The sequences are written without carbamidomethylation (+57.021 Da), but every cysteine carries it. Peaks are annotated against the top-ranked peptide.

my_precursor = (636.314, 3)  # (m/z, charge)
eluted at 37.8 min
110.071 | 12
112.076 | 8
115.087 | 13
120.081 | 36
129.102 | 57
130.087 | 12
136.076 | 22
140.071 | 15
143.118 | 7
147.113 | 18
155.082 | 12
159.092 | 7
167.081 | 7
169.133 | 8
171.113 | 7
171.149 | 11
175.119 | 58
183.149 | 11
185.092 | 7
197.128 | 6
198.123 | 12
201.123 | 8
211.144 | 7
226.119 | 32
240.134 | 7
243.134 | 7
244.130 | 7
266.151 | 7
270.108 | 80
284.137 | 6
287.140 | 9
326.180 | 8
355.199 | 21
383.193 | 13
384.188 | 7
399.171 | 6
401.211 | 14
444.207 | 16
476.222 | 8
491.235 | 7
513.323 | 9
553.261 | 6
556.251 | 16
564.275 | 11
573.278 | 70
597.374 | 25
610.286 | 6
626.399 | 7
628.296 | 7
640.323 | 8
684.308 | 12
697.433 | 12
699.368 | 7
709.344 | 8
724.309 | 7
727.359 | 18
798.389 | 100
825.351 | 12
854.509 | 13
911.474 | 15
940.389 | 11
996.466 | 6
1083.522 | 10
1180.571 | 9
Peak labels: [(175.119, "y1 +R"), (476.222, "y3 +WD"), (573.278, "y4 +P"), (287.140, "y4²⁺"), (798.389, "y6 +PQ"), (911.474, "y7 +L"), (1083.522, "y9 +GD"), (1180.571, "y10 +P"), (640.323, "y11²⁺ +V"), (244.130, "b2 +DK"), (444.207, "b4 +EA"), (628.296, "b6 +PS"), (727.359, "b7 +V"), (996.466, "b10 +PGD"), (556.251, "y4-NH3"), (684.308, "y5-NH3"), (226.119, "b2-H2O"), (610.286, "b6-H2O"), (709.344, "b7-H2O"), (699.368, "a7"), (155.082, "int PG"), (167.081, "int PS-H2O"), (169.133, "int VP-CO"), (183.149, "int LP-CO"), (185.092, "int PS"), (197.128, "int VP"), (211.144, "int LP"), (270.108, "int PGD"), (284.137, "int PW"), (355.199, "int APSV"), (383.193, "int PGDL"), (553.261, "int PSVPGD"), (159.092, "immonium W")]
Likeliest peptide: DKEAPSVPGDLPQPWDR (confident)
Intensity explained: 60%
Bond coverage: 10 of 16
Precursor neutral mass: 1905.920 Da
Order not shown by the fragments: D1-K2, E3-A4, P5-S6, G9-D10, P12-Q13, W15-D16

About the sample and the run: Conditions of this sample: run type: standard. Peptides were fragmented with HCD. Origin: chemical peptide synthesis.